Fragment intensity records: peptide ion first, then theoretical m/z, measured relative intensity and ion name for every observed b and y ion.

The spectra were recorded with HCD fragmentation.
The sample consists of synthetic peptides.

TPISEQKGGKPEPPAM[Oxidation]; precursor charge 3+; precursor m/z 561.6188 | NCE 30
166.053 Th / 999 <y1>
199.108 Th / 250 <b2>
237.090 Th / 200 <y2>
312.192 Th / 120 <b3>
334.143 Th / 170 <y3>
399.224 Th / 50 <b4>
431.196 Th / 470 <y4>
513.783 Th / 50 <b10++>
514.266 Th / 30 <y10++>
528.266 Th / 500 <b5>
578.295 Th / 40 <y11++>
626.830 Th / 140 <b12++>
642.816 Th / 40 <y12++>
656.325 Th / 50 <b6>
657.291 Th / 60 <y6>
675.357 Th / 110 <b13++>
686.332 Th / 440 <y13++>
723.883 Th / 70 <b14++>
742.874 Th / 440 <y14++>
759.402 Th / 679 <b15++>
784.420 Th / 40 <b7>
791.401 Th / 260 <y15++>
842.408 Th / 20 <y8>
899.429 Th / 160 <y9>
1026.558 Th / 20 <b10>
1027.524 Th / 20 <y10>
1252.653 Th / 40 <b12>

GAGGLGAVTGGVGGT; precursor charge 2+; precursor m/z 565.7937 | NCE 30
120.066 Th / 999 <y1>
129.066 Th / 117 <b2>
177.087 Th / 221 <y2>
186.087 Th / 78 <b3>
234.108 Th / 52 <y3>
243.109 Th / 376 <b4>
333.177 Th / 52 <y4>
356.193 Th / 389 <b5>
390.198 Th / 52 <y5>
413.214 Th / 65 <b6>
447.220 Th / 143 <y6>
484.251 Th / 208 <b7>
548.267 Th / 324 <y7>
583.320 Th / 104 <b8>
647.336 Th / 143 <y8>
684.367 Th / 272 <b9>
775.394 Th / 221 <y10>
798.410 Th / 182 <b11>
888.479 Th / 143 <y11>
897.479 Th / 169 <b12>

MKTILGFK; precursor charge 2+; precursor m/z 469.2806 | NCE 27
147.113 Th / 50 <y1>
260.143 Th / 190 <b2>
294.181 Th / 30 <y2>
351.203 Th / 90 <y3>
361.190 Th / 40 <b3>
403.760 Th / 190 <y7++>
464.287 Th / 110 <y4>
474.274 Th / 10 <b4>
577.371 Th / 100 <y5>
587.359 Th / 20 <b5>
678.419 Th / 999 <y6>
791.448 Th / 20 <b7>
806.513 Th / 240 <y7>